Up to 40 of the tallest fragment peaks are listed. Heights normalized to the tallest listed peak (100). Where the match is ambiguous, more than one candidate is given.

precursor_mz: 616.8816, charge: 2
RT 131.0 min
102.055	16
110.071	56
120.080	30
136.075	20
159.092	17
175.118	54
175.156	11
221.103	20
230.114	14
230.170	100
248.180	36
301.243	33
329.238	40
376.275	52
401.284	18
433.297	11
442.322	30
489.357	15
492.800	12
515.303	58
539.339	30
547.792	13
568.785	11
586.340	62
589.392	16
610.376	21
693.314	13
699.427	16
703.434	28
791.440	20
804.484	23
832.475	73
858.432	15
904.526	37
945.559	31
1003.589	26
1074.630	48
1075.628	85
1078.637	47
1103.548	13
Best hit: (tmt)-VLFNEILR - 99%
Mods: a TMT 6/10/11-plex tag on the N-terminus; Mass error: -0.4 ppm; Cleavages seen: 7 of 7; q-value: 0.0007; From protein: PX domain-containing protein (HS1BP3, A0ABI7X2Y6); Protein positions: 110-117
Identified fragments: 175.118 (y(1)), 401.284 (y(3)), 791.440 (y(6)), 904.526 (y(7)), 329.238 (b(1)), 442.322 (b(2)), 589.392 (b(3)), 703.434 (b(4)), 832.475 (b(5)), 945.559 (b(6)), 301.243 (a(1)), 804.484 (a(5)), 102.055 (immonium E), 120.080 (immonium F), 230.170 (intact tag)

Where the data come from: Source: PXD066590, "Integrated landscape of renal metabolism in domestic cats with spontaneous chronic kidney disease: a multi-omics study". Sample: Felis catus. Recorded for this sample: material: kidney medulla. Protease for the digest: trypsin. Data were collected on Orbitrap Fusion Lumos.